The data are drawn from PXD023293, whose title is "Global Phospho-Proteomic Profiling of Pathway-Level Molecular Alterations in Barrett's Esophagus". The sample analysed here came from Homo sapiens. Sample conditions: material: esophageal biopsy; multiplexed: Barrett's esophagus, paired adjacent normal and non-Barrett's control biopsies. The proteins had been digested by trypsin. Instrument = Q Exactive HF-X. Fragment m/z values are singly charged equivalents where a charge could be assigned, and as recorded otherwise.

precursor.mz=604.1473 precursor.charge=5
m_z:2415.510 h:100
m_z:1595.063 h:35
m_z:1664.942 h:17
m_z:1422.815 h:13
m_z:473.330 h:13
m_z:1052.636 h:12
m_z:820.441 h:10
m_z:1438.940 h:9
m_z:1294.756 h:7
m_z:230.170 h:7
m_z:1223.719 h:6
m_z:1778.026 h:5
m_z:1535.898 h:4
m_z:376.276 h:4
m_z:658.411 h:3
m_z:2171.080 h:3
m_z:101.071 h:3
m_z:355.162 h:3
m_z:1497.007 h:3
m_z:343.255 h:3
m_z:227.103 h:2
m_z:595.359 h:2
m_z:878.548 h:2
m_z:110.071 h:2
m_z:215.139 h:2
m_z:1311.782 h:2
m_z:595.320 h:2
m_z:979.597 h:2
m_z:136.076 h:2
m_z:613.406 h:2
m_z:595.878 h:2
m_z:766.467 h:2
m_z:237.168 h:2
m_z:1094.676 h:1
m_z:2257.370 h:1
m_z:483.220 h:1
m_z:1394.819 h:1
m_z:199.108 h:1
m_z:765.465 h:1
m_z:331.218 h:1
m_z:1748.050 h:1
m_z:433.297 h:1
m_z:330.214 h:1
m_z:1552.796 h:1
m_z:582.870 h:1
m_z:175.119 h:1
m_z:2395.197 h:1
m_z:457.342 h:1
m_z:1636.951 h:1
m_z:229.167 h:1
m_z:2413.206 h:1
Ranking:
1. (+229.16)-HLEK(+229.16)QEAQLELPEQQVGQPK(+229.16), secure, 98%
Mods: a TMT 6/10/11-plex tag on the N-terminus, a TMT 6/10/11-plex tag on K4 and a TMT 6/10/11-plex tag on K20; Chemical formula: C125[13C]12H225N32[15N]3O40; Precursor error: +1.3 ppm; Matched intensity: 31%; Bonds covered: 10 of 19; Protein: Involucrin (IVL, P07476); Species: Homo sapiens; Neutral mass: 3015.700 Da
Fragment matches:
ion	m/z
y_1	376.276
y_2	473.330
y_2++	237.168
y_4	658.411
b_5	1094.676
b_6	1223.719
b_7	1294.756
b_8	1422.815
b_9	1535.898
b_10	1664.942
b_11	1778.026
a_8	1394.819
a_10	1636.951
internal-PEQ	355.162
internal-PEQQ	483.220
Imm-Q	101.071
Imm-H	110.071
cleaved tag	230.170